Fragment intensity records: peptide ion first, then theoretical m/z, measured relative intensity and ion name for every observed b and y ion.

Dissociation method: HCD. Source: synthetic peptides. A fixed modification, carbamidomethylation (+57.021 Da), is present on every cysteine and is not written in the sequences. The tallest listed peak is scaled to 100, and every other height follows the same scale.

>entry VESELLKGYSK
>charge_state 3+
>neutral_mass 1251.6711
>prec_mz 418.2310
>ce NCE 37
(147.113 33) "y1"
(199.108 5) "y3++"
(229.118 18) "b2"
(234.145 54) "y2"
(291.666 3) "y5++"
(316.150 2) "b3"
(348.208 4) "y6++"
(397.208 18) "y3"
(404.750 9) "y7++"
(445.193 1) "b4"
(454.230 100) "y4"
(469.271 3) "y8++"
(512.787 7) "y9++"
(577.309 2) "y10++"
(582.325 65) "y5"
(695.409 41) "y6"
(808.493 21) "y7"
(937.535 5) "y8"
(1024.567 2) "y9"
END

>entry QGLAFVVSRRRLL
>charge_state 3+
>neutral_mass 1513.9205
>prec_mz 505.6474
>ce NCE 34
(132.102 28) "y1"
(186.087 15) "b2"
(245.186 4) "y2"
(299.171 9) "b3"
(357.248 3) "y5++"
(401.287 4) "y3"
(450.299 10) "y7++"
(499.833 32) "y8++"
(573.367 51) "y9++"
(608.885 100) "y10++"
(665.427 42) "y11++"
(693.938 64) "y12++"
(958.547 3) "b9"
END

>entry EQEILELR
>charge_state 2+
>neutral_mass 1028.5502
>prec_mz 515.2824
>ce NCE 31
(175.119 15) "y1"
(258.108 9) "b2"
(265.668 2) "y4++"
(288.203 40) "y2"
(322.211 1) "y5++"
(387.151 4) "b3"
(417.246 46) "y3"
(530.330 100) "y4"
(643.414 46) "y5"
(772.456 72) "y6"
(900.515 2) "y7"
END

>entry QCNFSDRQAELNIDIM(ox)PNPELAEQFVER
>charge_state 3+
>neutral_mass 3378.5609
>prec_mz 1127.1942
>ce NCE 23
(175.119 6) "y1"
(289.096 4) "b2"
(304.162 6) "y2"
(403.230 4) "y3"
(550.208 2) "b4"
(550.298 8) "y4"
(609.312 21) "y10++"
(618.757 5) "b10++"
(675.299 5) "b11++"
(678.357 9) "y5"
(714.859 91) "y12++"
(732.320 25) "b12++"
(788.377 32) "y13++"
(788.862 38) "b13++"
(807.400 13) "y6"
(844.919 6) "y14++"
(846.376 50) "b14++"
(878.437 21) "y7"
(902.433 4) "y15++"
(902.918 33) "b15++"
(976.435 69) "b16++"
(991.521 11) "y8"
(1015.996 4) "y17++"
(1036.427 3) "b8"
(1072.538 4) "y18++"
(1081.983 13) "b18++"
(1107.464 5) "b9"
(1120.563 3) "y9"
(1172.578 2) "y20++"
(1217.616 53) "y10"
(1236.506 8) "b10"
(1251.573 5) "b21++"
(1287.092 2) "b22++"
(1314.658 3) "y22++"
(1331.659 8) "y11"
(1349.590 11) "b11"
(1351.613 3) "b23++"
(1428.712 100) "y12"
(1463.633 6) "b12"
(1546.243 2) "y26++"
(1575.747 17) "y13"
(1576.717 23) "b13"
(1688.831 3) "y14"
(1691.744 7) "b14"
(1803.858 5) "y15"
(1804.828 8) "b15"
(1951.864 6) "b16"
END

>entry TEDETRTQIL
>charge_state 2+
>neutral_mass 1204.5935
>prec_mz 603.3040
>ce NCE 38
(132.102 11) "y1"
(231.098 42) "b2"
(245.186 7) "y2"
(346.124 14) "b3"
(366.662 1) "b6++"
(373.245 1) "y3"
(417.185 1) "b7++"
(475.167 2) "b4"
(488.259 2) "y8++"
(630.393 9) "y5"
(731.441 33) "y6"
(732.316 13) "b6"
(833.364 10) "b7"
(860.484 27) "y7"
(961.422 38) "b8"
(975.511 100) "y8"
(1074.506 2) "b9"
(1104.553 9) "y9"
END

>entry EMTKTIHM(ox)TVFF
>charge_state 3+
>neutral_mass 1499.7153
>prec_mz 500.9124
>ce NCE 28
(166.086 100) "y1"
(261.090 7) "b2"
(313.155 23) "y2"
(362.138 1) "b3"
(421.215 4) "b7++"
(494.733 13) "b8++"
(545.257 27) "b9++"
(594.791 14) "b10++"
(668.325 3) "b11++"
(686.344 3) "y11++"
(704.365 2) "b6"
(841.424 4) "b7"
(988.459 1) "b8"
(1188.575 1) "b10"
END

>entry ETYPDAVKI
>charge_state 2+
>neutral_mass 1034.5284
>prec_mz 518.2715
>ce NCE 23
(132.102 8) "y1"
(231.098 11) "b2"
(260.197 28) "y2"
(321.695 83) "y6++"
(359.265 6) "y3"
(394.161 3) "b3"
(403.226 26) "y7++"
(430.302 6) "y4"
(453.750 1) "y8++"
(545.329 11) "y5"
(642.382 100) "y6"
(677.278 1) "b6"
(776.346 3) "b7"
(805.445 25) "y7"
(904.441 1) "b8"
(906.493 2) "y8"
END

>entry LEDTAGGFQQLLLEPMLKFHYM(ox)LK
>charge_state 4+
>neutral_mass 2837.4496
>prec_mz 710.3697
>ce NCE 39
(147.113 53) "y1"
(243.134 100) "b2"
(260.197 29) "y2"
(358.161 25) "b3"
(407.232 16) "y3"
(491.763 9) "y7++"
(530.246 12) "b5"
(548.305 21) "y8++"
(570.296 24) "y4"
(587.267 8) "b6"
(613.825 7) "y9++"
(644.289 34) "b7"
(662.351 76) "y10++"
(683.374 8) "y16+++"
(707.354 33) "y5"
(726.873 7) "y11++"
(751.404 11) "y18+++"
(783.415 11) "y12++"
(811.415 7) "b21+++"
(839.957 10) "y13++"
(854.423 33) "y6"
(982.518 19) "y7"
(1047.474 10) "b10"
(1095.602 9) "y8"
(1323.695 37) "y10"
END